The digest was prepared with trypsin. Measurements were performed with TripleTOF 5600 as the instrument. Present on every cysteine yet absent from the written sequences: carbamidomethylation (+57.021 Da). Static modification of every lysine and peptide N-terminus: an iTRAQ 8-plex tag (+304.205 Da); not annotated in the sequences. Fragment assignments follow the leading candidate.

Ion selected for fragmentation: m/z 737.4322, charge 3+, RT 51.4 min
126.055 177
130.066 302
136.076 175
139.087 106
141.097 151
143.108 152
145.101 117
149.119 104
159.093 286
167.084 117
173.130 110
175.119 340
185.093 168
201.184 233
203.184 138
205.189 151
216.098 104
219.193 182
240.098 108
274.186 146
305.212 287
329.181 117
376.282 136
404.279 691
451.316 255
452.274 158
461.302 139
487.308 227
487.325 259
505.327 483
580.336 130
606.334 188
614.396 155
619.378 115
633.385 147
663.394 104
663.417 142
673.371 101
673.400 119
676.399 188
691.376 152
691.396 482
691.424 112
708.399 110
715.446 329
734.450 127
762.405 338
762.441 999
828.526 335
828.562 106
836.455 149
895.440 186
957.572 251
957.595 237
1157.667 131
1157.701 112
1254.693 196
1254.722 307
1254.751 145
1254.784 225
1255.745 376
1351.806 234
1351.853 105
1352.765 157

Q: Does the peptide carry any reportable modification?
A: The answer is no.

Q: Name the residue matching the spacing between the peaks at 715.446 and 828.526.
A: The step is 113.080; leucine or isoleucine (L/I) has residue mass 113.084 and matches it.

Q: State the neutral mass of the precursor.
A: It comes to 2209.275 Da, via (m/z − 1.00728) × 3.

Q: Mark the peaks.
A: 175.119: y_1 +R, 274.186: y_2 +V, 614.396: y_5 +NLL, 715.446: y_6 +T, 828.526: y_7 +L, 957.572: y_8 +E, 1157.701: y_10 +SI, 1254.751: y_11 +P, 1351.806: y_12 +P, 676.399: y_12^2, 404.279: b_1 +V, 505.327: b_2 +T, 691.396: b_3 +W, 762.441: b_4 +A, 673.400: b_3-H2O, 376.282: a_1, 663.417: a_3, 734.450: a_4, 185.093: internal-PS, 216.098: internal-TN, 329.181: internal-LTN, 159.093: Imm-W, 305.212: whole tag

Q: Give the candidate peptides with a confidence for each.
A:
  VTWAPPPSIELTNLLVR (confidence 0.99)

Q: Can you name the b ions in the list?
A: b1, b2, b3 and b4.

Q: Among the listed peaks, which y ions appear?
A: y1, y2, y5, y6, y7, y8, y10, y11 and y12.